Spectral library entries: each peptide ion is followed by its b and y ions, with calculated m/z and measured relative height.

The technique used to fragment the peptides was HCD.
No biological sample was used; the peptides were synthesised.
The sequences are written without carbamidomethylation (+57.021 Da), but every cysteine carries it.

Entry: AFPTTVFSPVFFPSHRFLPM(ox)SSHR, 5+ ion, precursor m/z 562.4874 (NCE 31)
175.119	12	y1
219.113	16	b2
312.178	3	y2
316.166	2	b3
365.669	7	y6^2+
417.213	3	b4
457.563	1	y11^3+
486.242	11	y4
489.914	42	y12^3+
538.937	16	y13^3+
573.795	3	y9^2+
587.960	9	y14^3+
617.329	7	b6
620.982	5	y15^3+
642.325	6	y10^2+
653.333	16	y16^3+
682.344	6	y17^3+
685.841	12	y11^2+
730.330	9	y6
734.367	100	y12^2+
764.398	3	b7
807.902	23	y13^2+
851.430	2	b8
881.436	39	y14^2+
930.970	7	y15^2+
948.483	3	b9
979.496	7	y16^2+
1023.012	2	y17^2+
1096.547	2	y18^2+

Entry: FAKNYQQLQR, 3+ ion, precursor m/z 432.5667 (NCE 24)
175.119	13	y1
208.634	4	y3^2+
219.113	18	b2
272.664	2	y4^2+
303.178	39	y2
312.661	5	b5^2+
347.208	3	b3
376.690	20	b6^2+
416.262	75	y3
440.719	8	b7^2+
461.251	11	b4
475.246	2	y7^2+
539.294	70	y8^2+
544.320	99	y4
574.812	100	y9^2+
624.314	17	b5
672.379	9	y5
752.373	11	b6
835.442	8	y6
880.431	5	b7
949.485	15	y7

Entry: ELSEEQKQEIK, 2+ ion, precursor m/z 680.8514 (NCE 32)
147.113	75	y1
243.134	36	b2
260.197	60	y2
330.166	10	b3
389.239	16	y3
451.751	6	y7^2+
459.209	5	b4
516.272	10	y8^2+
517.298	28	y4
559.788	100	y9^2+
588.251	4	b5
616.330	29	y10^2+
645.393	25	y5
716.310	6	b6
773.452	29	y6
902.494	51	y7
972.463	27	b8
1031.537	26	y8
1101.506	44	b9
1118.569	80	y9
1214.590	20	b10

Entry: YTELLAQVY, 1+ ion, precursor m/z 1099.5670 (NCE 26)
182.081	8	y1
265.118	8	b2
281.150	7	y2
394.161	30	b3
409.208	16	y3
480.245	9	y4
507.245	75	b4
593.329	8	y5
620.329	67	b5
691.366	73	b6
819.425	86	b7
835.456	2	y7
918.493	100	b8

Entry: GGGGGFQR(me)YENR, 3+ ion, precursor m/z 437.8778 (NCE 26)
115.050	18	b2
172.072	5	b3
175.119	1	y1
229.093	2	b4
289.162	5	y2
376.196	6	y5^2+
418.204	2	y3
440.225	23	y6^2+
513.759	20	y7^2+
542.270	43	y8^2+
570.781	60	y9^2+
581.268	3	y4
599.292	100	y10^2+
627.802	5	y11^2+

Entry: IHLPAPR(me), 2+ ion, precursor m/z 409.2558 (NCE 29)
189.135	8	y1
227.642	1	y4^2+
251.150	73	b2
286.187	3	y2
352.714	11	y6^2+
357.224	2	y3
364.234	29	b3
454.277	100	y4
567.361	52	y5
704.420	2	y6

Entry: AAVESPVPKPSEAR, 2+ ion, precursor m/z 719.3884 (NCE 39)
143.081	19	b2
175.119	19	y1
242.150	19	b3
246.156	26	y2
371.193	4	b4
392.719	5	y7^2+
458.225	1	b5
534.296	3	y10^2+
555.277	3	b6
559.283	41	y5
687.378	5	y6
784.431	100	y7
883.500	11	y8
980.552	60	y9
1067.584	28	y10
1196.627	15	y11
1295.695	1	y12

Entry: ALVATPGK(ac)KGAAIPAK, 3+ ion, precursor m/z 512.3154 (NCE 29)
147.113	9	y1
185.128	43	b2
218.150	2	y2
284.197	10	b3
315.203	46	y3
428.287	3	y4
463.295	1	y9^2+
491.806	4	y10^2+
499.324	1	y5
540.332	100	y11^2+
590.856	37	y12^2+
626.375	57	y13^2+
627.382	9	y7
675.909	85	y14^2+
755.477	3	y8
982.604	1	y10
1036.615	7	b11
1079.657	10	y11

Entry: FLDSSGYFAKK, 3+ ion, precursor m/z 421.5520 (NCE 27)
147.113	18	y1
247.160	6	y4^2+
261.160	18	b2
275.208	15	y2
328.692	4	y5^2+
346.245	22	y3
357.203	6	y6^2+
376.187	4	b3
400.719	29	y7^2+
444.235	45	y8^2+
463.219	2	b4
493.313	41	y4
501.748	100	y9^2+
558.290	36	y10^2+
607.272	3	b6
656.377	13	y5
713.398	37	y6
800.430	39	y7
887.462	20	y8
1002.489	10	y9